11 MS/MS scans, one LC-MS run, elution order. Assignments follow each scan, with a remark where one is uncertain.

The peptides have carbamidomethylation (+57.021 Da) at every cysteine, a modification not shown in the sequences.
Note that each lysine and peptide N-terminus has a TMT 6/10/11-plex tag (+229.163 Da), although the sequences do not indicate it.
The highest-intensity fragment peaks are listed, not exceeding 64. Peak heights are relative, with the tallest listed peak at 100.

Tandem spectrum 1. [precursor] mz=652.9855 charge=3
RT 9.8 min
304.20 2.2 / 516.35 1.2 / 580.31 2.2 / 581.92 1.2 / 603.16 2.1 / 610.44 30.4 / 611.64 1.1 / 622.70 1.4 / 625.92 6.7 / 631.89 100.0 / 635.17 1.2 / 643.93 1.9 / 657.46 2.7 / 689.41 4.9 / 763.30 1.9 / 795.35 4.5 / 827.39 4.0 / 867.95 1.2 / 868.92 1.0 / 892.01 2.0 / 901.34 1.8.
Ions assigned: 304.20 -> y2 +ER; 580.31 -> y4 +M(ox)E; 631.89 -> b7 2+; 689.41 -> b8 2+ +D; 827.39 -> b10 2+ +M(ox)E; 892.01 -> b11 2+ +E
Candidates:
#1 EAM(ox)AQKEDM(ox)EER (prob. 90%)

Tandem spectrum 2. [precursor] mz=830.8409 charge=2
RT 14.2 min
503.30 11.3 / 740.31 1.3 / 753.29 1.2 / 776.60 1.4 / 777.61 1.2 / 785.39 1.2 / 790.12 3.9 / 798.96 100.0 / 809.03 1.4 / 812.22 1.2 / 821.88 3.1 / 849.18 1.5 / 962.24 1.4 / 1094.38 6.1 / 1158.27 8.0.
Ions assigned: 1158.27 -> y9; 503.30 -> b3 +GTD; 849.18 -> b6 +GCE; 962.24 -> b7 +I; 821.88 -> prec-H2O 2+
Candidates:
#1 GTDGCEIM(ox)CCGR (prob. 90%)

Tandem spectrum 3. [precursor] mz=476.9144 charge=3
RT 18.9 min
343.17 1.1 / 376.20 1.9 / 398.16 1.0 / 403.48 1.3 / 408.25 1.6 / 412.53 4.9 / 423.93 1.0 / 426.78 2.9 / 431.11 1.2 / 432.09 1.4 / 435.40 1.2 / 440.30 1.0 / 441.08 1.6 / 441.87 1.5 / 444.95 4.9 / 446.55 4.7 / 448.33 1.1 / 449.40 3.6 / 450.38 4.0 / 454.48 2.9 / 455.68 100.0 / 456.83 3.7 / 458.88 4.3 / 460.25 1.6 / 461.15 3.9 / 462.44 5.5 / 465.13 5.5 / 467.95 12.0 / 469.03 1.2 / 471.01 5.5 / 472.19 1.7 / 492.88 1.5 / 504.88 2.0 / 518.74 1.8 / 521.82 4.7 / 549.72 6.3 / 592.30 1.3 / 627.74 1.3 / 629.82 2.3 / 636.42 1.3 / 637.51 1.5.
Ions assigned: 454.48 -> b5 2+
Candidates:
#1 RIYNMEM(ox)AR (prob. 80%)
#2 RIYNM(ox)EMAR (prob. 5%)
The doubt is over which residue is modified.

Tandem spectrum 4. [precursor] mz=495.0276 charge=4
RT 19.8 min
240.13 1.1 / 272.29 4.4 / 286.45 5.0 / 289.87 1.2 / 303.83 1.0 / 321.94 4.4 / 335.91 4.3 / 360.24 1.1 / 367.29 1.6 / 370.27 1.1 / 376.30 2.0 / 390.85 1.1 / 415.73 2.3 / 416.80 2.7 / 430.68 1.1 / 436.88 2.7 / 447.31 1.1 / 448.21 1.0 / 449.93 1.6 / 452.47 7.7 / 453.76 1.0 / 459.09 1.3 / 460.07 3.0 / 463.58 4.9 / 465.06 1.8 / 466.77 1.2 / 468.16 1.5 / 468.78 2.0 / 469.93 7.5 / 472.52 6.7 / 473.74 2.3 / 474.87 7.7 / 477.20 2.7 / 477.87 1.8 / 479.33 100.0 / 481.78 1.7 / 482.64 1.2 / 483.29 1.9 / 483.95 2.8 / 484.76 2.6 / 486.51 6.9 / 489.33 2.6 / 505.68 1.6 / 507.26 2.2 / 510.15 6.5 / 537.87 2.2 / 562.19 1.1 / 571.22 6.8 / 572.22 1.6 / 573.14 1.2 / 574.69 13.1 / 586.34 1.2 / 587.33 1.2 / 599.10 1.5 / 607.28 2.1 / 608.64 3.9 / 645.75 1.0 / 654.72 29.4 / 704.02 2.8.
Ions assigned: 376.30 -> y1 +K; 574.69 -> y6 2+; 654.72 -> y7 2+ +C; 704.02 -> y8 2+ +V; 571.22 -> b3 +GM(ox)H; 415.73 -> b5 2+ +VC; 537.87 -> b7 2+ +ED; 572.22 -> b3 M+1
Candidates:
#1 GM(ox)HVCEDAVKK (prob. 99%)

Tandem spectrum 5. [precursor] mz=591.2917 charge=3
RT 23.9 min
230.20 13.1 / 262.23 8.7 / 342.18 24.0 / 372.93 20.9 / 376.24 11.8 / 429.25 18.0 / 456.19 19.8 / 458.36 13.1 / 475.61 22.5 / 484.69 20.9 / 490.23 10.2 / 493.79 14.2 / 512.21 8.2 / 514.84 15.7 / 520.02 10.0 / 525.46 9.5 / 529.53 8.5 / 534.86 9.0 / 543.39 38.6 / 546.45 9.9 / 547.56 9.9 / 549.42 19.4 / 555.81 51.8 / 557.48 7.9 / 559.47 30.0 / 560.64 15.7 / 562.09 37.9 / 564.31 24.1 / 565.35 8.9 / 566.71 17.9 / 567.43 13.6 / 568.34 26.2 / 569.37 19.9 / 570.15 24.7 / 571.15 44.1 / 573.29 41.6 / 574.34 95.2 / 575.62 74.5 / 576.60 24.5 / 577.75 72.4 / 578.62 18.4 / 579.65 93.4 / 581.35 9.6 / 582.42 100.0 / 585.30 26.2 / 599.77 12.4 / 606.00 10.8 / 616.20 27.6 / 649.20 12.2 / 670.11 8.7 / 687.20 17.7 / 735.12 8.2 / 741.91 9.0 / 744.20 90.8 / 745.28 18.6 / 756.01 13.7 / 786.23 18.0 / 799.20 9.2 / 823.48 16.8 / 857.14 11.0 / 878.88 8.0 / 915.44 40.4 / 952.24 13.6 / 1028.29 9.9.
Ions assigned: 262.23 -> y2 +SR; 456.19 -> y4 +GH; 616.20 -> y5 +C; 687.20 -> y6 +A; 744.20 -> y7 +G; 372.93 -> y7 2+; 429.25 -> y8 2+ +L; 493.79 -> y9 2+ +E; 599.77 -> y11 2+ +PD; 649.20 -> y12 2+ +V; 574.34 -> b4; 915.44 -> b7 +PDE; 458.36 -> b7 2+; 514.84 -> b8 2+ +L; 543.39 -> b9 2+ +G; 756.01 -> b13 2+; 585.30 -> prec-H2O 3+; 745.28 -> y7 M+1
Candidates:
#1 SASVPDELGACGHSR (prob. 99%)

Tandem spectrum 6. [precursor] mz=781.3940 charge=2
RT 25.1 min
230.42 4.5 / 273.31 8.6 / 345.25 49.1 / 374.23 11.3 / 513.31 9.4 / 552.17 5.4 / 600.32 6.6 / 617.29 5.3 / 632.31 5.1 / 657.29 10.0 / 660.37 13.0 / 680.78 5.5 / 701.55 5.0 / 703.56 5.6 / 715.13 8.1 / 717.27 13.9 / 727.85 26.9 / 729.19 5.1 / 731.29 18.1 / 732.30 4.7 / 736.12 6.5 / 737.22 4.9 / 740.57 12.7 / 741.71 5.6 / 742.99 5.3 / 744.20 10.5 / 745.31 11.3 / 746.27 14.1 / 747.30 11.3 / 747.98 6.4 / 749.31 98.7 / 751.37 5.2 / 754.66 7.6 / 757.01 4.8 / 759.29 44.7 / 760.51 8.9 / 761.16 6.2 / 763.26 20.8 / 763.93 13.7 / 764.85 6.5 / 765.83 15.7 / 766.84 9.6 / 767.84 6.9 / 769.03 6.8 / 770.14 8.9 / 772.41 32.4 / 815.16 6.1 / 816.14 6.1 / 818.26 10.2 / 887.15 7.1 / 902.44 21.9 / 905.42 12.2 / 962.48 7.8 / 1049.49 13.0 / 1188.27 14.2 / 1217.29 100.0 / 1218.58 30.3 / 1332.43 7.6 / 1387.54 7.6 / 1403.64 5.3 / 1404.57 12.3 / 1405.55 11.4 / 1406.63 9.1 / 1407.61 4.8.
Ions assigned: 374.23 -> y3 +AQR; 600.32 -> y5 +PE; 657.29 -> y6 +G; 744.20 -> y7 +S; 902.44 -> y9 +SA; 1049.49 -> y10 +F; 1217.29 -> y12 +PA; 345.25 -> b1 +D; 513.31 -> b3 +PA; 660.37 -> b4 +F; 818.26 -> b6 +SA; 905.42 -> b7 +S; 962.48 -> b8 +G; 1387.54 -> b12; 729.19 -> b5-H2O; 632.31 -> a4; 772.41 -> prec-H2O 2+
Candidates:
#1 DPAFSASGPEAQR (prob. 99%)

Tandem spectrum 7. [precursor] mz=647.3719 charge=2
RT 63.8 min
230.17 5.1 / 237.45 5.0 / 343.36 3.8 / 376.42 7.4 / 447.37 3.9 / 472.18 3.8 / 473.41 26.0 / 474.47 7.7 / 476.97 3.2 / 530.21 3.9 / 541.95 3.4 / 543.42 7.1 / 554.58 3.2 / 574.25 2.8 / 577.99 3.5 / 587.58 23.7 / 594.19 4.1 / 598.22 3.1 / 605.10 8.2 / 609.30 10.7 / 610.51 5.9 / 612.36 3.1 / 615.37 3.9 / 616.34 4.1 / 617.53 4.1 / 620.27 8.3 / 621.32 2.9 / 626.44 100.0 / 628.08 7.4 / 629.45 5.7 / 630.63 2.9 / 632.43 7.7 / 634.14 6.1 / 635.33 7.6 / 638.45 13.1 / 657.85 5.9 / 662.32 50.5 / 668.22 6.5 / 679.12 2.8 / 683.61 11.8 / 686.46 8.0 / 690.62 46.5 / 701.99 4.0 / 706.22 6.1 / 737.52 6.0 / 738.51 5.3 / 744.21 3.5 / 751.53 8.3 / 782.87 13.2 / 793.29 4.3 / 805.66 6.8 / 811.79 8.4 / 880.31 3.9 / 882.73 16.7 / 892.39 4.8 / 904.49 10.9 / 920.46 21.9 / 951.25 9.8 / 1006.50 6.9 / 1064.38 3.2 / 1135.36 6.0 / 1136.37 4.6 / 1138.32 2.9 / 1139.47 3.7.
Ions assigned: 751.53 -> y6; 951.25 -> y8 +AE; 343.36 -> b1 +L; 543.42 -> b3 +AE; 892.39 -> b6 +YSV; 1006.50 -> b7 +N; 638.45 -> prec-H2O 2+
Candidates:
#1 LAEYSVNIR (prob. 90%)

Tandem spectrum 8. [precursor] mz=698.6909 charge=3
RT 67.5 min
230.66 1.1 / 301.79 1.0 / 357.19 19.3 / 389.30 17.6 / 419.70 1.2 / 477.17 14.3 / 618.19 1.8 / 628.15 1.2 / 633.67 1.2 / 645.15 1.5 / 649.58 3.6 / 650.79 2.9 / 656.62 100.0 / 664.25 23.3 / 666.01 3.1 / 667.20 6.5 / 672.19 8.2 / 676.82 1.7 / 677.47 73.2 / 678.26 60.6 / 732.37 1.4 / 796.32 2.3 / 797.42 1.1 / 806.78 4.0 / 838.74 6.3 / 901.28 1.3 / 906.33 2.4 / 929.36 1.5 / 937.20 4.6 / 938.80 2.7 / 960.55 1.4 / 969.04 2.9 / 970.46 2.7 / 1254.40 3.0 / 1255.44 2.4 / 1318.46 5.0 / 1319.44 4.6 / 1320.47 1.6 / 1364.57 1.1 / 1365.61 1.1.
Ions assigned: 796.32 -> b5; 1318.46 -> b9; 838.74 -> b10 2+ +K; 806.78 -> y11-H2O 2+; 797.42 -> b5 M+1; 1319.44 -> b9 M+1
Candidates:
#1 SM(ox)QGFPFYDKPM(ox)R (prob. 90%)

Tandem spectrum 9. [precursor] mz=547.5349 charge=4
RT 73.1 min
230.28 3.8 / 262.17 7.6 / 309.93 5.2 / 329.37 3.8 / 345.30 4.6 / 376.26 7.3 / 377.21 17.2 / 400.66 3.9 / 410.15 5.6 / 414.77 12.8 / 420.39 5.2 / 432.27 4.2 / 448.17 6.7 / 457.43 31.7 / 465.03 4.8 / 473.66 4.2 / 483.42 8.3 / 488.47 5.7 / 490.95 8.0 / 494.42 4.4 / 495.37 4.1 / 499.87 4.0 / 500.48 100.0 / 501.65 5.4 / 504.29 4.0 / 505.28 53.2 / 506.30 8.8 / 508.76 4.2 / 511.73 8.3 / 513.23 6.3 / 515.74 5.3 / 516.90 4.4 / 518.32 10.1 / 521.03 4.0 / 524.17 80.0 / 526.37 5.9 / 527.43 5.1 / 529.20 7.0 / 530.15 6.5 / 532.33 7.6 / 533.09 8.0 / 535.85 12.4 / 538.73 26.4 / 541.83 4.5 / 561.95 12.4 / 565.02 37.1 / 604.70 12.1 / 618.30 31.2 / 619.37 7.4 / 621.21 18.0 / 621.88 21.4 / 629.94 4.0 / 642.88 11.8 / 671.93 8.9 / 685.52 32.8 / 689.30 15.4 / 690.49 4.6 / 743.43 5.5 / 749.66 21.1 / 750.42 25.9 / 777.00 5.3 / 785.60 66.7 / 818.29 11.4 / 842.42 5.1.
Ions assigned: 262.17 -> y2 +SR; 377.21 -> y3 +D; 505.28 -> y4 +Q; 689.30 -> y6 +AL; 818.29 -> y7 +E; 473.66 -> y8 2+ +Q; 483.42 -> b7 2+; 565.02 -> b8 2+ +Y; 621.21 -> b9 2+ +L; 414.77 -> b9 3+; 685.52 -> b10 2+ +Q; 457.43 -> b10 3+; 500.48 -> b11 3+ +E; 524.17 -> b12 3+ +A; 561.95 -> b13 3+ +L; 642.88 -> b15 3+ +QD; 671.93 -> b16 3+ +S; 618.30 -> y5 or b4; 785.60 -> y13 2+ or b12 2+; 506.30 -> y4 M+1; 690.49 -> y6 M+1
Candidates:
#1 HGGHSFIYLQEALQDSR (prob. 99%)

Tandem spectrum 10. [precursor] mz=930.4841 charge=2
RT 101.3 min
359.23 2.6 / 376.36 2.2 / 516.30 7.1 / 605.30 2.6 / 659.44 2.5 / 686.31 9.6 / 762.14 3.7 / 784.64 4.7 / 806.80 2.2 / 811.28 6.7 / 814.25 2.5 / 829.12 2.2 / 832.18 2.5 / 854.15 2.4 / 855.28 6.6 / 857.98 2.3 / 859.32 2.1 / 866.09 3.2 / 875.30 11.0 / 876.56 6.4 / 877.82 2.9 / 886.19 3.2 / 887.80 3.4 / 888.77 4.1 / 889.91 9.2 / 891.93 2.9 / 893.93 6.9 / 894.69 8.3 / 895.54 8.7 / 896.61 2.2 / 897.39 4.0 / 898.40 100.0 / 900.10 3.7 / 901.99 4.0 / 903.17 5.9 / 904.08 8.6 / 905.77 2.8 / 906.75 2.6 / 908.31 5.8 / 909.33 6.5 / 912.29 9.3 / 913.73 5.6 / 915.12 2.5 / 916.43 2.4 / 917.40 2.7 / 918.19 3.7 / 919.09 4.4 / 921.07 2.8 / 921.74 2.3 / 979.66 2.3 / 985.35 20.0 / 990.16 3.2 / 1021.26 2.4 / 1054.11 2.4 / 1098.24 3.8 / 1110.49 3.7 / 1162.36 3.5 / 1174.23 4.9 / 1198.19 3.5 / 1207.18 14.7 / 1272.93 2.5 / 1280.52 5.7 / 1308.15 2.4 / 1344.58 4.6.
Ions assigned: 686.31 -> y3 +YFK; 985.35 -> y6 +PSD; 1344.58 -> y9 +M(ox)VI; 516.30 -> b3 +NGD; 762.14 -> b5 +M(ox)V; 875.30 -> b6 +I; 359.23 -> y1-NH3
Candidates:
#1 NGDM(ox)VIPSDYFK (prob. 98%)

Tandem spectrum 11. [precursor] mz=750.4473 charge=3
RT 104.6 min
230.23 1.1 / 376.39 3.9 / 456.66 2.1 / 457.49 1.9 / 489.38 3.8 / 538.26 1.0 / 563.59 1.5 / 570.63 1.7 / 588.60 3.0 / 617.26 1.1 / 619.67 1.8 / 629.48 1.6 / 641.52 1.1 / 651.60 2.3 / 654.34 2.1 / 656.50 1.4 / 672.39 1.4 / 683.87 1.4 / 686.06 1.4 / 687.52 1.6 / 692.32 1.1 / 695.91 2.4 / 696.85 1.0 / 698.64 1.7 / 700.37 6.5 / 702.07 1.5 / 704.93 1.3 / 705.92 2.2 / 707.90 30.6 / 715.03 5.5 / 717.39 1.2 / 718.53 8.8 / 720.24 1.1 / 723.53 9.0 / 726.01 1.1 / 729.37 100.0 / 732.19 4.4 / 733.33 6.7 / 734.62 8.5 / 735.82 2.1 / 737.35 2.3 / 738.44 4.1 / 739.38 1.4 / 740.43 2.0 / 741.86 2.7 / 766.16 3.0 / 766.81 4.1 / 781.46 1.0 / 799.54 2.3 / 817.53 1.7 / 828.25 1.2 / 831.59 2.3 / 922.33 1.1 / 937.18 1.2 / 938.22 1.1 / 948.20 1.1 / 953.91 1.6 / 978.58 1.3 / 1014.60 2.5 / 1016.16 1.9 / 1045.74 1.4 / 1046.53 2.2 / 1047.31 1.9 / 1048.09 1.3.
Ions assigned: 376.39 -> y1 +K; 489.38 -> y2 +L; 588.60 -> y3 +V; 766.81 -> y9 2+; 718.53 -> b4; 651.60 -> b7 2+ +KPE; 831.59 -> b10 2+ +M(ox)NV
Candidates:
#1 ILM(ox)DKPEM(ox)NVVLK (prob. 90%)

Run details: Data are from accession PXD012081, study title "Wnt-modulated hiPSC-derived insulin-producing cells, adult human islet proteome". Organism: Homo sapiens. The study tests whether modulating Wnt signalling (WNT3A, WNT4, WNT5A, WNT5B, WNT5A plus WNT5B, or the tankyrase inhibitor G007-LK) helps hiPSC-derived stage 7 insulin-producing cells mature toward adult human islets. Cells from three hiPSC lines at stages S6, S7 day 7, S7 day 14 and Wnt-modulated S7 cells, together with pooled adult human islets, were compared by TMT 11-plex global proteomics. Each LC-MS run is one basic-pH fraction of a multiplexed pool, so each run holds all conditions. Sample details: run type: fraction series; material: hiPSC-derived pancreatic endocrine cells and adult pancreatic islets (mixed in TMT pool); extract: basic pH reversed-phase peptide fraction. Protein cleavage by trypsin. How were the spectra acquired? On Orbitrap Fusion, using CID. Fragment m/z values are accurate only to about 0.5.